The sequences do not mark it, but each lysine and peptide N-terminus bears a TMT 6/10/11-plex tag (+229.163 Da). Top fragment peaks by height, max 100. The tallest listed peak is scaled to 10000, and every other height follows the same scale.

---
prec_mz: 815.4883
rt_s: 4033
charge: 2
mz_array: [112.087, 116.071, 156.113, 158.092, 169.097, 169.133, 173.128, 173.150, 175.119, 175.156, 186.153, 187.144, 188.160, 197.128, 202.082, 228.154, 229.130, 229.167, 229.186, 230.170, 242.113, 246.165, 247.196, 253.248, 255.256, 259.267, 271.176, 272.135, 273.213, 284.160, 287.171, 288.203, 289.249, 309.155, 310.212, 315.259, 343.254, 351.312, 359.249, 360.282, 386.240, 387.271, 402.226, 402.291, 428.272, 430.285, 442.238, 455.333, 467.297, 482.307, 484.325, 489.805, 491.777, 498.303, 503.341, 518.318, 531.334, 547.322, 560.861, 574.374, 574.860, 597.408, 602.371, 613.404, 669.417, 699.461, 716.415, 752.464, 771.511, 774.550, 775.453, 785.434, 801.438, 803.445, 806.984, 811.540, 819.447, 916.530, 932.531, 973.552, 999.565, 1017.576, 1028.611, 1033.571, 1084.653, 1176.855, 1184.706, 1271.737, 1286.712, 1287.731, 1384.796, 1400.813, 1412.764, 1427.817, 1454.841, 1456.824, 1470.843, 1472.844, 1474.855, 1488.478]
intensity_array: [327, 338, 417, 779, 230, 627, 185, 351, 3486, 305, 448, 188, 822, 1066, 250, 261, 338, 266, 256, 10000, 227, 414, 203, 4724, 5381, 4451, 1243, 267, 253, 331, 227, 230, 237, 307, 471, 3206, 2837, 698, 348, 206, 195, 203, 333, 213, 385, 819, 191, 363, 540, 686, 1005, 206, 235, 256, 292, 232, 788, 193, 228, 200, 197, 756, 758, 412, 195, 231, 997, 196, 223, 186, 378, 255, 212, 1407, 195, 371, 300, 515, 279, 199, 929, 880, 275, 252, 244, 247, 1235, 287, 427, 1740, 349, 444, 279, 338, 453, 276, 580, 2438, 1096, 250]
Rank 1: unidentified
Neutral mass: 1628.962 Da

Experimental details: Origin (species): Lathyrus oleraceus subsp. oleraceus. Sample conditions: material: seed protein isolate. Protease: trypsin. The experiment used Q Exactive as its mass spectrometer.